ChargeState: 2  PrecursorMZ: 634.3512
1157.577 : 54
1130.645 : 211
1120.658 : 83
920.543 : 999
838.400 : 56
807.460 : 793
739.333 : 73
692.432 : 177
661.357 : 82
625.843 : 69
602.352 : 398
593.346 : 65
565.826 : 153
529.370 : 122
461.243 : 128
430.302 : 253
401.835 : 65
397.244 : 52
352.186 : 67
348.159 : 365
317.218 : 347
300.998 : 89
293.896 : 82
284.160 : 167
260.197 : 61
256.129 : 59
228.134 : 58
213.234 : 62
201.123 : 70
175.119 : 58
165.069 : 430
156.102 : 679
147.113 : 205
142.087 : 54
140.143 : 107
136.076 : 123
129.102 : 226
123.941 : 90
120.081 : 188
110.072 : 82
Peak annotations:
129.10: y1-H2O
136.08: Imm-Y
147.11: y1
260.20: y2
284.16: b2-CH4SO
317.22: y3
348.16: b2
397.24: b3-CH4SO
430.30: y4
461.24: b3
529.37: y5
602.35: parent-CH4SO++
625.84: parent-NH3++
692.43: y6
739.33: b5
807.46: y7
838.40: b6
920.54: y8
1120.66: y9
What it could be:
1. M(ox)K(lac)LDYVLGLK: strong
Chemical formula: C58H98N12O17S; Error: -1.2 ppm; Share of listed intensity explained: 63%; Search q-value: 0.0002; Residues the ladder does not order: none

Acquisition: The sample was sourced from Frankliniella sp. BIOUG14947-G11. Whole thrips ground in liquid nitrogen, urea lysis, TCA precipitation, trypsin digestion, anti-L-lactyllysine antibody immunoaffinity enrichment; nanoLC reversed-phase C18, 60 min gradient, Orbitrap data-dependent MS/MS (HCD). Sample details: material: whole insect; extract: anti-lactyllysine immunoaffinity enrichment. Enzyme used for proteolysis: trypsin. The spectra come from Q Exactive HF, and fragmentation was by HCD.